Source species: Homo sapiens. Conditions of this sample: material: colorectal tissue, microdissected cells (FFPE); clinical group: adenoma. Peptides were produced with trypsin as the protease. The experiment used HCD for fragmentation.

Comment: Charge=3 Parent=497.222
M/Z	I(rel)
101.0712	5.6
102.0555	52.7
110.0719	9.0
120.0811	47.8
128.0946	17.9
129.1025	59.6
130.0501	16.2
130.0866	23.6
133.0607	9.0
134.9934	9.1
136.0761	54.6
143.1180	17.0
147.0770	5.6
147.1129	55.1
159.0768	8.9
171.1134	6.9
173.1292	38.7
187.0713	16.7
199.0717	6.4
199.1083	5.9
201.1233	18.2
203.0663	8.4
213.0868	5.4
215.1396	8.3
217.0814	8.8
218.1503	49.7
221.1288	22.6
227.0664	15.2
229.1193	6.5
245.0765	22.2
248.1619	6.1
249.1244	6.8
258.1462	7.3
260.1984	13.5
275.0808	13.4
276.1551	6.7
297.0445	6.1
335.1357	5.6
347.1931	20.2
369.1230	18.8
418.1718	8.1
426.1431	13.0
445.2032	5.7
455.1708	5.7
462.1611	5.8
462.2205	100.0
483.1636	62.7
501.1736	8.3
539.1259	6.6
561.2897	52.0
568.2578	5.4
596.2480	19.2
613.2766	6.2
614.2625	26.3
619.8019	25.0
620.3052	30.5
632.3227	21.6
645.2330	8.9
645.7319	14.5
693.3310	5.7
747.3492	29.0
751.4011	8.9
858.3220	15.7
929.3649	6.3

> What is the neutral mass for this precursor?
1488.644 Da, i.e. (m/z − 1.00728) × 3.

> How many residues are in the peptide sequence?
Peptide length = 14 residues.

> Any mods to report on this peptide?
Modified: yes (carbamidomethylation on C3 and deamidation on N11).

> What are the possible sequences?
* EPC(cam)GGLEDAVN(deam)EAK (0.99)

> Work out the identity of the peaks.
102.0555 = a1 | 129.1025 = y1-H2O | 130.0866 = y1-NH3 | 143.1180 = internal-GL-CO | 147.1129 = y1 | 159.0768 = internal-DA-CO | 171.1134 = internal-GL | 187.0713 = internal-DA | 199.1083 = a2 | 201.1233 = y2-NH3 | 217.0814 = internal-ED-CO | 218.1503 = y2 | 227.0664 = internal-ED-H2O | 245.0765 = internal-ED | 275.0808 = internal-C(cam)GG | 347.1931 = y3 | 369.1230 = b3-H2O | 426.1431 = b4-H2O | 462.2205 = y4 | 483.1636 = b5-H2O | 501.1736 = b5 | 561.2897 = y5 | 596.2480 = b6-H2O | 614.2625 = b6 | 632.3227 = y6 | 747.3492 = y7 | 858.3220 = b8 | 929.3649 = b9

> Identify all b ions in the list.
b5, b6, b8 and b9.

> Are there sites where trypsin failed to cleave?
No missed cleavages.

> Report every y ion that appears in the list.
y1, y2, y3, y4, y5, y6 and y7.